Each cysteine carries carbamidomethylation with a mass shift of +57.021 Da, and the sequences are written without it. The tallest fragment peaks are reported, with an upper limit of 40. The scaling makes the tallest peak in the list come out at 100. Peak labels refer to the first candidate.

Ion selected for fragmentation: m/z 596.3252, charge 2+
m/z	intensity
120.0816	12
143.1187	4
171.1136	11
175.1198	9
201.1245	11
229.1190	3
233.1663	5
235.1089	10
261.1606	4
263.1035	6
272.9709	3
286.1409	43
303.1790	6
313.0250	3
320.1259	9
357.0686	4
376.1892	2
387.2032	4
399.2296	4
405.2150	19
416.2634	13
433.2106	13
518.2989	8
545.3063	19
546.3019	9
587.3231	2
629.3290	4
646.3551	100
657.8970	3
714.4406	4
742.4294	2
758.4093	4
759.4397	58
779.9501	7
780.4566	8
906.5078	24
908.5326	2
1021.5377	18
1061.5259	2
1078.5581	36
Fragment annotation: 120.0816: imm F, 143.1187: a2, 171.1136: b2, 175.1198: y1, 233.1663: internal-FL-CO, 235.1089: internal-DF-CO, 261.1606: internal-FL, 263.1035: internal-DF, 286.1409: b3, 303.1790: y2, 320.1259: internal-GDF, 376.1892: internal-DFL, 405.2150: a4, 416.2634: y3, 433.2106: b4, 545.3063: y4, 587.3231: prec-H2O++, 629.3290: b6-H2O, 646.3551: y5, 759.4397: y6, 906.5078: y7, 1021.5377: y8, 1061.5259: y9-NH3, 1078.5581: y9
Assignment: LGDFLTELQR
Confidence: very high
Runners-up: none
Modified residues: none; Calculated monoisotopic mass: 1190.6295 Da; Precursor error: +5.3 ppm; Protein's organism: Homo sapiens; Order not shown by the fragments: none

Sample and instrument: Species sampled: Homo sapiens. These are HCD spectra.